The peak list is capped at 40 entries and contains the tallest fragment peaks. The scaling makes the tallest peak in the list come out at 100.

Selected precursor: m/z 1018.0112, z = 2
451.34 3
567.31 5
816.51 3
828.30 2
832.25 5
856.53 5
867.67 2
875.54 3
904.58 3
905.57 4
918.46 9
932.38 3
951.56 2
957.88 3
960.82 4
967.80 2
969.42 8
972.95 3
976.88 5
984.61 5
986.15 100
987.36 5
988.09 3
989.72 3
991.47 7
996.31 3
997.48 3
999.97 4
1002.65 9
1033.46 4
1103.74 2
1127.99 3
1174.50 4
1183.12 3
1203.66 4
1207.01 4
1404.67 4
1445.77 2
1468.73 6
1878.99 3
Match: [+304.2071]-FDM[+15.9949]FGDGELLTQVSR (90%)
Molecular formula: C83[13C]7H140N20[15N]2O29S
Calculated mass: 2034.0053 Da
Precursor mass error: +1.3 ppm
Explained intensity: 18%
Bonds covered: 6 of 14
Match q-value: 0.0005
Source protein: Retinol-binding protein 3 (RBP3, P10745)
Residues: 1047-1061
Species: Homo sapiens
Residues whose order the peaks leave open: F1-D2, M3-F4, G7-E8, T11-R15
Ions assigned: y7+ at 816.51 | y9+ at 1002.65 | y11+ at 1174.50 | y13+ at 1468.73 | b2+ at 567.31 | b5+ at 918.46 | b6+ at 1033.46 | b10+ at 1445.77 | y9-H2O+ at 984.61

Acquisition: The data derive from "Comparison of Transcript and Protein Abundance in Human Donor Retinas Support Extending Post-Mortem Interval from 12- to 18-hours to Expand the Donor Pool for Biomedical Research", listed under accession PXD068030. The material is from Homo sapiens. Retina punches were lysed in SDS/TEAB by bead beating and sonication, then S-Trap trypsin digested and TMTpro 16-plex labelled. The mixture was split into 20 online high-pH fractions, then run on low-pH 140-min RP LC on an Orbitrap Eclipse with SPS-MS3. The sample: material: retina (macular punch inferior to fovea); mixed in multiplex: post-mortem interval 12 h and 18 h, 7 donors; fraction: high pH fraction 29% acetonitrile. Proteolytic enzyme: trypsin. Spectra were acquired by CID fragmentation; the instrument was Orbitrap Eclipse. Fragment tolerance: 0.5 m/z.